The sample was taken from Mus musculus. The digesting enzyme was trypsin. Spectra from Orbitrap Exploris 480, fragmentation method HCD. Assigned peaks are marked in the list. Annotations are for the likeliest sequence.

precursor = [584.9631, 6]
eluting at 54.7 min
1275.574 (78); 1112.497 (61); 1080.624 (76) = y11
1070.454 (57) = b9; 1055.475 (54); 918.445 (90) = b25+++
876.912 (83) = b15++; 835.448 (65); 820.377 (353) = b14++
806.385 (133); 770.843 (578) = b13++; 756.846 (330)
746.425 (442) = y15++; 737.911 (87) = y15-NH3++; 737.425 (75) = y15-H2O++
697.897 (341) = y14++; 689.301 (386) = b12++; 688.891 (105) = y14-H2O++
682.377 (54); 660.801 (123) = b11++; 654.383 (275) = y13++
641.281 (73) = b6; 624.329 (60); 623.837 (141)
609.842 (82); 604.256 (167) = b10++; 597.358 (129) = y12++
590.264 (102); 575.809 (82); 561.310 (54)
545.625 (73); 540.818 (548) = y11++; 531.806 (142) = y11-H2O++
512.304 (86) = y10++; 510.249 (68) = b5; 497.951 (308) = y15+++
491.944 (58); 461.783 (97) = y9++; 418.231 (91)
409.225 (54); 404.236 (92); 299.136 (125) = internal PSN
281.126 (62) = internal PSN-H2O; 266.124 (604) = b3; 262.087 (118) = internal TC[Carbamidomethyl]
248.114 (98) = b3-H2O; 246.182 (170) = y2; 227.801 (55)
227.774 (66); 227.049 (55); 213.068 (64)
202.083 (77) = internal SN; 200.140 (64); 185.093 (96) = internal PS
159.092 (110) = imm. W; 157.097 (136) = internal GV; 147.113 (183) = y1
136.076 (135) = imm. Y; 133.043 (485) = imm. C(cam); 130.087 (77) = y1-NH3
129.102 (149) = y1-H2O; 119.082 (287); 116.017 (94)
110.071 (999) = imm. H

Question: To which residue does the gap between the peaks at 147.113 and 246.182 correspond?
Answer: It works out to 99.069, which fits valine (V) (residue mass 99.068).

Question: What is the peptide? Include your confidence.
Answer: AGHPFMWNEHLGYVLTC[Carbamidomethyl]PSNLGTGLRGGVHVK
Estimated confidence: high

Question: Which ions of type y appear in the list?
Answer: y1, y2, y9, y10, y11, y12, y13, y14 and y15.

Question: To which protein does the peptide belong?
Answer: Creatine kinase M-type (Ckm, P07310), residues 267 to 298.

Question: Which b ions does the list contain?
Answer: b3, b5, b6, b9, b10, b11, b12, b13, b14, b15 and b25.

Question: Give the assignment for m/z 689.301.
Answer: The peak at m/z 689.301 is b12++: the first 12 residues (AGHPFMWNEHLG), charge 2+.